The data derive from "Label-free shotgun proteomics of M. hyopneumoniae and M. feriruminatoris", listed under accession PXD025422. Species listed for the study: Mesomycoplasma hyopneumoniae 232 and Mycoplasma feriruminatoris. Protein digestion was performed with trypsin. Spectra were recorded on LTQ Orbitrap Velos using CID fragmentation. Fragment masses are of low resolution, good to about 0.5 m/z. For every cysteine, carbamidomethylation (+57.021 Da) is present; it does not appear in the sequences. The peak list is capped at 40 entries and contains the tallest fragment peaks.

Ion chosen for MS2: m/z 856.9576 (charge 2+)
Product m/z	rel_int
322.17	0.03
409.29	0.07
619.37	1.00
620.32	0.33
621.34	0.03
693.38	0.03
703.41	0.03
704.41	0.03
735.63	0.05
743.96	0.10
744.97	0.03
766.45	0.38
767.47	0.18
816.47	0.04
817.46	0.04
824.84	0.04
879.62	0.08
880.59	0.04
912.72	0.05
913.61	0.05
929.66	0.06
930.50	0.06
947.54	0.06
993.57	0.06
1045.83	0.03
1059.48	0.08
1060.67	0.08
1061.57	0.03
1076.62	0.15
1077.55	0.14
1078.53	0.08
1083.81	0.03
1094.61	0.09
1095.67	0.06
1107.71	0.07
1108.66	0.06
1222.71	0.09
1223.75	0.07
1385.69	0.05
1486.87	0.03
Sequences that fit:
  LLTYDNNLFPLSFR - 99%
Bonds covered: 10 of 13
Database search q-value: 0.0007
From protein: Lipoprotein (mhp424, Q600N1)
Residues: 225-238
Species: Mesomycoplasma hyopneumoniae
Precursor neutral mass: 1711.901 Da
What each peak is:
322.17	y2
409.29	y3
619.37	y5
620.32	y5 M+1
693.38	y11²⁺
703.41	b6-NH3
743.96	y12²⁺
766.45	y6
767.47	y6 M+1
816.47	b7-H2O
817.46	b7-NH3
879.62	y7
880.59	y7 M+1
929.66	b8-H2O
930.50	b8-NH3
947.54	b8
993.57	y8
1076.62	b9-H2O
1094.61	b9
1095.67	b9 M+1
1107.71	y9
1108.66	y9 M+1
1222.71	y10
1223.75	y10 M+1
1385.69	y11
1486.87	y12